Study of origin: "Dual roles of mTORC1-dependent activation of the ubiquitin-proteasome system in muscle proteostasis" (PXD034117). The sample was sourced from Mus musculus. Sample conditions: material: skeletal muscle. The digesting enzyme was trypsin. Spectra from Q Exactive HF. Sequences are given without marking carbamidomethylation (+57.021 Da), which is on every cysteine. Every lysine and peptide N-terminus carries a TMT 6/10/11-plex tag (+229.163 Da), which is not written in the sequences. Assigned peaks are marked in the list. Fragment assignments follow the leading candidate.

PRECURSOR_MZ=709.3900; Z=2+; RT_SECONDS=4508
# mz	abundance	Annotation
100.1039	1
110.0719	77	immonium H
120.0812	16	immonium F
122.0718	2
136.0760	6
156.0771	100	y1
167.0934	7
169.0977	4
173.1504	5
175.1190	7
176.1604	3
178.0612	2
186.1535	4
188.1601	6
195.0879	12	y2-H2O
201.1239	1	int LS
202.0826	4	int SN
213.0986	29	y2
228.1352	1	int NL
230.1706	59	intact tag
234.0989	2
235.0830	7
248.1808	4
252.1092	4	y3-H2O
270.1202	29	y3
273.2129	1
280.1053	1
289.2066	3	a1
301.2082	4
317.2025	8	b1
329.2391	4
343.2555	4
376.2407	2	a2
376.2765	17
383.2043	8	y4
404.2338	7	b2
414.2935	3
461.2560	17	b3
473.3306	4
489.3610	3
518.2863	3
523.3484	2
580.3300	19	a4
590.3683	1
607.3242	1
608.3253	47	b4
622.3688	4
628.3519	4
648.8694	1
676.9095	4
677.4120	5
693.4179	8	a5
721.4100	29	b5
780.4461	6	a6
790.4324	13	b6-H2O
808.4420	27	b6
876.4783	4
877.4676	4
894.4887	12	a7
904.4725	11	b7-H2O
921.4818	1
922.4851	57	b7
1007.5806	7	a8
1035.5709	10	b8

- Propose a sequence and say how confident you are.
  SSGFLSNLLGGH
ID confidence: 0.99
Alternative assignments: none

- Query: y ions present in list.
  y1, y2, y3 and y4.

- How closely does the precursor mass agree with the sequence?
  Theoretical m/z 709.3855; mass error +6.4 ppm.

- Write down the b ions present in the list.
  b1, b2, b3, b4, b5, b6, b7 and b8.

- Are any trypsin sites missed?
  There are none.